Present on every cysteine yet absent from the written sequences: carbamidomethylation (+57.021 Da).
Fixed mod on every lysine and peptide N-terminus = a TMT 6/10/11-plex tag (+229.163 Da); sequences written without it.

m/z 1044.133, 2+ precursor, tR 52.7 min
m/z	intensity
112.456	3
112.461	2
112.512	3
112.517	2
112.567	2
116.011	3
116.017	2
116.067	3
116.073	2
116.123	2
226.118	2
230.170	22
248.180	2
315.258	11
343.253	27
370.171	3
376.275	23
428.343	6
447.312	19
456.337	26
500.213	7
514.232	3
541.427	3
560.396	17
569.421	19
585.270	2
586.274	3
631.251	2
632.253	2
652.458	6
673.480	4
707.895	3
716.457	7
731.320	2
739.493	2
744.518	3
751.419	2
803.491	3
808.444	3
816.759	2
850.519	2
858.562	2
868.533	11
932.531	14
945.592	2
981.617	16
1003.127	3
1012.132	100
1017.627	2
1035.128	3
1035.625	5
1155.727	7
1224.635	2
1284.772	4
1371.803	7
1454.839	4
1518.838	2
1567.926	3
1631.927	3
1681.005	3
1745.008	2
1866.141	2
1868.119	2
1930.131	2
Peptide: IILM(ox)SEIPSNAILAK
Confidence: confident, 99%
Monoisotopic mass: 2086.2477 Da; Backbone bonds with an ion: 13 of 14; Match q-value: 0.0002; Organism: Oceanidesulfovibrio marinus; Order not shown by the fragments: I7-P8
Fragment assignments: whole tag (230.170), a1 (315.258), b1 (343.253), int(PSNA) (370.171), y1 (376.275), a2 (428.343), y2 (447.312), b2 (456.337), a3 (541.427), y3 (560.396), b3 (569.421), b4-CH4SO (652.458), y4 (673.480), b4 (716.457), b5-CH4SO (739.493), y5 (744.518), b5 (803.491), y6 (858.562), b6-CH4SO (868.533), b6 (932.531), y7 (945.592), b7-CH4SO (981.617), precursor-CH4SO^2+ (1012.132), precursor-H2O^2+ (1035.128), precursor-NH3^2+ (1035.625), y9 (1155.727), y10 (1284.772), y11 (1371.803), y12-CH4SO (1454.839), y12 (1518.838), y13-CH4SO (1567.926), y13 (1631.927), y14-CH4SO (1681.005), y14 (1745.008)

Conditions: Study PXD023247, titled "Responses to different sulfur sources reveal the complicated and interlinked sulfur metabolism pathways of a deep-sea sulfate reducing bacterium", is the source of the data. The origin of the sample is Oceanidesulfovibrio marinus. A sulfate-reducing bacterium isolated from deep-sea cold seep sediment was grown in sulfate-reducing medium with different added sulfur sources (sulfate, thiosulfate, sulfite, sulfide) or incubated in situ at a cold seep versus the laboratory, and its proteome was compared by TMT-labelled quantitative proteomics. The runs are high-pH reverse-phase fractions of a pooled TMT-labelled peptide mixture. The sample: run type: fraction series; strain: CS1; material: cells. Protein digestion was performed with trypsin. The mass spectrometer used was Q Exactive Plus, with HCD as the fragmentation method.